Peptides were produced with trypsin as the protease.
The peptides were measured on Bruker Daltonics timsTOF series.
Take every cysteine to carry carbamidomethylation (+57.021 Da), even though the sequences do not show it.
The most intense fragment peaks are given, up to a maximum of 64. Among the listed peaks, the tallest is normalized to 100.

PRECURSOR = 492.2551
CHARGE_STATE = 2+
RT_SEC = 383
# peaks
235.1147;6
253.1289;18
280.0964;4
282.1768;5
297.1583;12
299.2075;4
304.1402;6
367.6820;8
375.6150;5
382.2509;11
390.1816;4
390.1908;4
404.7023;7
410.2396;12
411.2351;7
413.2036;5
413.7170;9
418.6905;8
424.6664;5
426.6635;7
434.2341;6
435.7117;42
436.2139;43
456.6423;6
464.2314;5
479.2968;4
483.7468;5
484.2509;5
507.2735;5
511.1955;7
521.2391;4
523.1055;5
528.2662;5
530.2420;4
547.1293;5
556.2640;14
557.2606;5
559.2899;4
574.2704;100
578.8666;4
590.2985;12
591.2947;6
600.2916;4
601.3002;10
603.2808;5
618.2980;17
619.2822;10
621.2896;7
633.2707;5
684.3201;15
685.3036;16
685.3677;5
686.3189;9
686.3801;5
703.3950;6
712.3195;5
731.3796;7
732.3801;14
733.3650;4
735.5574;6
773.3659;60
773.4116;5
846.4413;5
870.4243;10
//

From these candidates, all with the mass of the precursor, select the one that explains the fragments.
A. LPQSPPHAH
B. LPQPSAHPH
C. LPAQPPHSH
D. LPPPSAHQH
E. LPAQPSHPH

Pick E, LPAQPSHPH. Matched b and y ions: 3 for A, 6 for B, 6 for C, 3 for D and 9 for E.

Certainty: 0.99
Annotated peaks:
- 253.1289: y2
- 282.1768: b3
- 390.1908: y3
- 410.2396: b4
- 435.7117: y8^2
- 436.2139: y8^2 M+1
- 483.7468: prec-17^2
- 484.2509: prec-17^2 M+1
- 556.2640: y5-18
- 574.2704: y5
- 618.2980: PAQPSH internal
- 684.3201: y6-18
- 685.3036: y6-17
- 731.3796: b7
- 773.3659: y7
- 870.4243: y8